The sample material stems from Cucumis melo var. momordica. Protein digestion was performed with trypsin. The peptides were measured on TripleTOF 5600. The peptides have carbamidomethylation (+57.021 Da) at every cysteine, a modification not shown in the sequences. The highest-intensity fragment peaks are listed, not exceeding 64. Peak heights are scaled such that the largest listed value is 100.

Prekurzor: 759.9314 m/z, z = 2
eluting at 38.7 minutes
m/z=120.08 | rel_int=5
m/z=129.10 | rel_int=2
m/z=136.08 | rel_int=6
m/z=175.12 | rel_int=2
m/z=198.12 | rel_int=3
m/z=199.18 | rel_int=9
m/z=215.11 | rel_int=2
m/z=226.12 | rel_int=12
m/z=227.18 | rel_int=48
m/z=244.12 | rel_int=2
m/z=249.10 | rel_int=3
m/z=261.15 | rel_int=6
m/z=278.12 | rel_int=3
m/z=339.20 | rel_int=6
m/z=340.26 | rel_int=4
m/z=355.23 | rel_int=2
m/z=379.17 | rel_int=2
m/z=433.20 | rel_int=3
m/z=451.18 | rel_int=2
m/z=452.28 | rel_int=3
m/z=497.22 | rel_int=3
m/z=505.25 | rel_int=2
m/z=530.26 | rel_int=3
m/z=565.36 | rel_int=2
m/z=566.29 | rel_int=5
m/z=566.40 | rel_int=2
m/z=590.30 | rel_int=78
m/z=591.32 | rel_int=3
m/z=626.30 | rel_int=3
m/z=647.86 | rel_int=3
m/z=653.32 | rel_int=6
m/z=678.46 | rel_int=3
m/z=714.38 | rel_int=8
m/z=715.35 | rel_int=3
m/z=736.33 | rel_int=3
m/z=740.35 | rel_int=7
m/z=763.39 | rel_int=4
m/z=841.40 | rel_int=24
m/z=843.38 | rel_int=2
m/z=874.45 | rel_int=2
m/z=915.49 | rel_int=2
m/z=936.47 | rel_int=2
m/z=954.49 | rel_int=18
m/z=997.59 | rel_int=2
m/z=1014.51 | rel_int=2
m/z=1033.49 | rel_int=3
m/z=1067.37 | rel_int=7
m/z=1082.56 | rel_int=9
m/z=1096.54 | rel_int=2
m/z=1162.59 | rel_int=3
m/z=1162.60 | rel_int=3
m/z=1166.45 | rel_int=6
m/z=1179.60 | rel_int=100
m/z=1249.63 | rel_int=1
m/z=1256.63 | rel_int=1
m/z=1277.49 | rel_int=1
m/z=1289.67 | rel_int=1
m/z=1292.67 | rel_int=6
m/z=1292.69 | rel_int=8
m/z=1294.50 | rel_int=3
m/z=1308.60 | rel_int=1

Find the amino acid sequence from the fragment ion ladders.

Charge 2+ and m/z 759.9314 put the neutral mass of the precursor at 1517.848 Da.

y series, read from the C-terminus, starting from water plus a proton (19.018):
y2 261.15: +242.13 = possibly E + L/I, or K + N
y 566.29: +305.14 = an unread stretch
y 653.32: +87.03 = S
y 740.35: +87.03 = S
y 841.40: +101.05 = T
y 954.49: +113.09 = L/I
y 1082.56: +128.07 = Q
y 1179.60: +97.04 = P
y 1292.69: +113.09 = L/I
From the end of the y ladder to the whole peptide (MH+): 226.17 = perhaps L/I + L/I

Start at 1.007 (a proton) and follow the b series from the N-terminus:
b2 227.18: +226.17 = perhaps L/I + L/I
b3 340.26: +113.08 = L/I
b5 565.36: +225.10 = possibly P + Q
b6 678.46: +113.10 = L/I

These singly charged ions give only part of the sequence: (226.17 Da)LPQLTSS(305.14 Da)(242.13 Da). Mass does not tell L from I, so L stands for either.

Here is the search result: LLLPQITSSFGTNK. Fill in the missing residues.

226.17 = LL (calculated 226.168)
305.14 = FGT (calculated 305.138)
242.13 = NK (calculated 242.138)
Whole peptide: calculated 1517.845 Da, measured 1517.848.

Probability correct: 0.99
Peaks accounted for:
* 261.15 = y2
* 566.29 = y5
* 653.32 = y6
* 740.35 = y7
* 841.40 = y8
* 954.49 = y9
* 1082.56 = y10
* 1179.60 = y11
* 590.30 = y11++
* 1292.69 = y12
* 227.18 = b2
* 340.26 = b3
* 565.36 = b5
* 678.46 = b6
* 129.10 = y1-H2O
* 936.47 = y9-H2O
* 1162.59 = y11-NH3
* 199.18 = a2
* 198.12 = int PQ-CO
* 226.12 = int PQ
* 339.20 = int LPQ
* 120.08 = imm F